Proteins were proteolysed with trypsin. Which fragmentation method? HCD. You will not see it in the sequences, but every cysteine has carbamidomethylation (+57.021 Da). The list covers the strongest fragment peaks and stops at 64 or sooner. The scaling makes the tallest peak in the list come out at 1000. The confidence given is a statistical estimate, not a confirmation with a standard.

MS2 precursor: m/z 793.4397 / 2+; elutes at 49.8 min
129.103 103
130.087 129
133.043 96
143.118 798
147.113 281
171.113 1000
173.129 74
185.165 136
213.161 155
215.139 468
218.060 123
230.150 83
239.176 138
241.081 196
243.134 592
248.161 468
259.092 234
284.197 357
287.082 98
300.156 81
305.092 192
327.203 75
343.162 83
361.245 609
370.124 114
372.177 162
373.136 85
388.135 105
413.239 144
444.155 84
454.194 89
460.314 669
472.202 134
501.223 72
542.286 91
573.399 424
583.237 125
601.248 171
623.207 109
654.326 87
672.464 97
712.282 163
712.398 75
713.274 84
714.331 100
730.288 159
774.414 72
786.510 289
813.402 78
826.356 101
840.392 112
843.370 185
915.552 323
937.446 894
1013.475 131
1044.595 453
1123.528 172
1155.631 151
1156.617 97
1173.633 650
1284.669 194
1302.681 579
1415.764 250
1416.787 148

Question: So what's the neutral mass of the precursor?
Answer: (m/z − 1.00728) × 2 = 1584.865 Da.

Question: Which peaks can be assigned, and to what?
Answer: [(147.113, "y1 +K"), (248.161, "y2 +T"), (361.245, "y3 +L"), (460.314, "y4 +V"), (573.399, "y5 +I"), (672.464, "y6 +V"), (786.510, "y7 +N"), (915.552, "y8 +E"), (1044.595, "y9 +E"), (1173.633, "y10 +E"), (1302.681, "y11 +E"), (1415.764, "y12 +I"), (171.113, "b2 +AV"), (284.197, "b3 +I"), (413.239, "b4 +E"), (542.286, "b5 +E"), (1013.475, "b9"), (129.103, "y1-H2O"), (130.087, "y1-NH3"), (230.150, "y2-H2O"), (1155.631, "y10-H2O"), (1156.617, "y10-NH3"), (1284.669, "y11-H2O"), (143.118, "a2"), (185.165, "int VI-CO"), (213.161, "int VI"), (215.139, "int LT"), (241.081, "int EE-H2O"), (243.134, "int IE"), (259.092, "int EE"), (327.203, "int NVI"), (343.162, "int ENV"), (370.124, "int EEE-H2O"), (372.177, "int IEE"), (373.136, "int EEN"), (388.135, "int EEE"), (472.202, "int EENV"), (501.223, "int IEEE")]

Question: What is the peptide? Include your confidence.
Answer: AVIEEEENVIVLTK, 99%